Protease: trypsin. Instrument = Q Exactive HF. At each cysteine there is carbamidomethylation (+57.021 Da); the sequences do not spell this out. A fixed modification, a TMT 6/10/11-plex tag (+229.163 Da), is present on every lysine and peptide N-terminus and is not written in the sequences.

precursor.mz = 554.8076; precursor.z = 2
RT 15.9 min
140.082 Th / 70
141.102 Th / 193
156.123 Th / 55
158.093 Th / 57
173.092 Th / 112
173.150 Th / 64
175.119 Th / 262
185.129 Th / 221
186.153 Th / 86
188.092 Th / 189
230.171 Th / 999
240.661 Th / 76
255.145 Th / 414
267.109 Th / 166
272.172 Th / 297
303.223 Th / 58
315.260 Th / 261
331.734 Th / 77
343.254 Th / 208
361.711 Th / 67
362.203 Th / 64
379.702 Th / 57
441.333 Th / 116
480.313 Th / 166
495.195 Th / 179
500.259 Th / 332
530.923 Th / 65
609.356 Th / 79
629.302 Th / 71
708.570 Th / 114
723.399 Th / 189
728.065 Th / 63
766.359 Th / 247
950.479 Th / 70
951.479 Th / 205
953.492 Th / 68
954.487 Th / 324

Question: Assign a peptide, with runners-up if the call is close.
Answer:
* LHENNPR (confident, 99%)

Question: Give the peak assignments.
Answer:
y1-NH3 158.09
y1 175.12
whole tag 230.17
y2-NH3 255.15
internal HE 267.11
y2 272.17
a1 315.26
b1 343.25
b4 2+ 362.20
b2 480.31
internal HENN 495.20
y4 500.26
b3 609.36
y5 629.30
b4 723.40
y6 766.36

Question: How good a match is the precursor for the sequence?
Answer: We calculate m/z 554.8067, so the error is +1.7 ppm.

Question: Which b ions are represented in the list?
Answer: b1, b2, b3 and b4.